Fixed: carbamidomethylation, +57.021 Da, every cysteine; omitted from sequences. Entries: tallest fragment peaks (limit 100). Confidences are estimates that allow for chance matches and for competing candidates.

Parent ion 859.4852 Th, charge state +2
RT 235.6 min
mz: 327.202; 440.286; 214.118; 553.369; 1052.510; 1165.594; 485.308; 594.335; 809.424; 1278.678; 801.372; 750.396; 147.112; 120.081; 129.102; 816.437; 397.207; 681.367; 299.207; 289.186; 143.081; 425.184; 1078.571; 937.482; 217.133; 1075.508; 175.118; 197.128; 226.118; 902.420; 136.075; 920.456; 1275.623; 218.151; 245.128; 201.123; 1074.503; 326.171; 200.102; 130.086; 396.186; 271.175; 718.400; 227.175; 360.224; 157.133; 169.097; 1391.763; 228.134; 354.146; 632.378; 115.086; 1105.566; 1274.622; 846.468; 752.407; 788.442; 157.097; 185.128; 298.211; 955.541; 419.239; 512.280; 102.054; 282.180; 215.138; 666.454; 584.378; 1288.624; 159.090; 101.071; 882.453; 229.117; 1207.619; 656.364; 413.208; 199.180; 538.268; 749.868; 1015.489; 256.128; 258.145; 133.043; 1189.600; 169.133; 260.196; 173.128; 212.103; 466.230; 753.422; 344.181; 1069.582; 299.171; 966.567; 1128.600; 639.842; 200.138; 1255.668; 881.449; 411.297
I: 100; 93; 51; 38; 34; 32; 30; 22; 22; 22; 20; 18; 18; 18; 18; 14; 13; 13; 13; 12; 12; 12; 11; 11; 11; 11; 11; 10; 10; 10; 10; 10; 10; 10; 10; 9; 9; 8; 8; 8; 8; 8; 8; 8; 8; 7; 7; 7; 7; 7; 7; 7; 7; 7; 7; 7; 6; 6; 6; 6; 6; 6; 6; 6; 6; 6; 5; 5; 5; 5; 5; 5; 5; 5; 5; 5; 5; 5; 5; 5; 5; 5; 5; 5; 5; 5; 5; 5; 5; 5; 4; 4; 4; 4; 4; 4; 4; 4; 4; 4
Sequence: [Carbamyl]-VALLLLDQGASPHAAAK (99%)
PTMs: carbamylation on the N-terminus
Calculated monoisotopic mass: 1716.9523 Da
Matched intensity: 58%
Bonds covered: 15 of 16
Residues the ladder does not order: P12-H13
Explained peaks: 147.112 is y1, 218.151 is y2, 289.186 is y3, 360.224 is y4, 594.335 is y6, 681.367 is y7, 752.407 is y8, 809.424 is y9, 937.482 is y10, 1052.510 is y11, 1165.594 is y12, 1278.678 is y13, 639.842 is y13++, 1391.763 is y14, 788.442 is y16++, 143.081 is b1, 214.118 is b2, 327.202 is b3, 440.286 is b4, 553.369 is b5, 666.454 is b6, 966.567 is b9, 129.102 is y1-H2O, 130.086 is y1-NH3, 200.138 is y2-H2O, 201.123 is y2-NH3, 271.175 is y3-H2O, 920.456 is y10-NH3, 115.086 is a1, 299.207 is a3, 157.133 is internal AL-CO, 185.128 is internal AL, 199.180 is internal LL-CO, 227.175 is internal LL, 229.117 is internal LD, 256.128 is internal ASP, 298.211 is internal ALL, 411.297 is internal ALLL, 101.071 is imm(Q)

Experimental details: The material is from Homo sapiens. Experimental condition: material: cell line; strain: 59M. Proteolysis was carried out with trypsin. Spectra were acquired by HCD fragmentation.